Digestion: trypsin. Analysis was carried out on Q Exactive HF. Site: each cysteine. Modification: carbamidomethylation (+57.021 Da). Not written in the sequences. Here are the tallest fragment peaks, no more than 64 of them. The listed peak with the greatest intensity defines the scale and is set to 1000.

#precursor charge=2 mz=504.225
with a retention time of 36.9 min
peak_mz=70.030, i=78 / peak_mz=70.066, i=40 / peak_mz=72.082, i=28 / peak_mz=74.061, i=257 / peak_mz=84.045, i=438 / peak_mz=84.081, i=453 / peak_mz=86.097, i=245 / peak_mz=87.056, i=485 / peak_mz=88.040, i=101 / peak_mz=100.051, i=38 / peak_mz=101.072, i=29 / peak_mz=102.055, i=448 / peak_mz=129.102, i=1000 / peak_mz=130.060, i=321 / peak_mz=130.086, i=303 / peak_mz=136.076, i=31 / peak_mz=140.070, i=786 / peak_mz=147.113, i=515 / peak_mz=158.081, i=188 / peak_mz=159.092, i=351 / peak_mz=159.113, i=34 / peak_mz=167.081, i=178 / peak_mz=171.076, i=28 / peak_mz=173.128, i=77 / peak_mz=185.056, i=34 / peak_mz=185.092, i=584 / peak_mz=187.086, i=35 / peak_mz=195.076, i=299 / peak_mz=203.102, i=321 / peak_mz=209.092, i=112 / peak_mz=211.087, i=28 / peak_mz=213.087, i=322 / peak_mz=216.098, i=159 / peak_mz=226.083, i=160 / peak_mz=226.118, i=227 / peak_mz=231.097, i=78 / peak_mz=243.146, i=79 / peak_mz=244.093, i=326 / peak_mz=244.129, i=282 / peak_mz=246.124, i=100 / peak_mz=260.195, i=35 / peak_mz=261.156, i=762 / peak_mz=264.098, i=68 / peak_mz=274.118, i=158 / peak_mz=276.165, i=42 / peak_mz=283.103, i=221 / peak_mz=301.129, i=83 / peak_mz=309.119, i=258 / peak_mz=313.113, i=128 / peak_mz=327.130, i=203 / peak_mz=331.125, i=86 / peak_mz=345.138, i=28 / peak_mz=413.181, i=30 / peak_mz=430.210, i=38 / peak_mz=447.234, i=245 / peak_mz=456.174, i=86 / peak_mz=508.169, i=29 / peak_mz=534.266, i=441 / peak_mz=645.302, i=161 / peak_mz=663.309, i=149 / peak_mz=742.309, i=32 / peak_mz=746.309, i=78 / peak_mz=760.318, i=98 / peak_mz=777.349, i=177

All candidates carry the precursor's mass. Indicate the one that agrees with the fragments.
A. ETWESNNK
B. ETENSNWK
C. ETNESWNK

C = ETNESWNK. b and y ions matched: 4 for A, 5 for B and 8 for C.

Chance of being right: 0.99
Peak labels: y1 = 147.113 | y2 = 261.156 | y3 = 447.234 | y4 = 534.266 | y5 = 663.309 | y6 = 777.349 | b2 = 231.097 | b3 = 345.138 | y1-H2O = 129.102 | y1-NH3 = 130.086 | y2-H2O = 243.146 | y2-NH3 = 244.129 | y3-NH3 = 430.210 | y5-H2O = 645.302 | y6-NH3 = 760.318 | b2-H2O = 213.087 | b3-H2O = 327.130 | b4-H2O = 456.174 | a1 = 102.055 | a2 = 203.102 | internal-NES-H2O = 313.113 | internal-NES = 331.125 | immonium T = 74.061 | immonium E-H2O = 84.045 | immonium K-NH3 = 84.081 | immonium N = 87.056 | immonium W = 159.092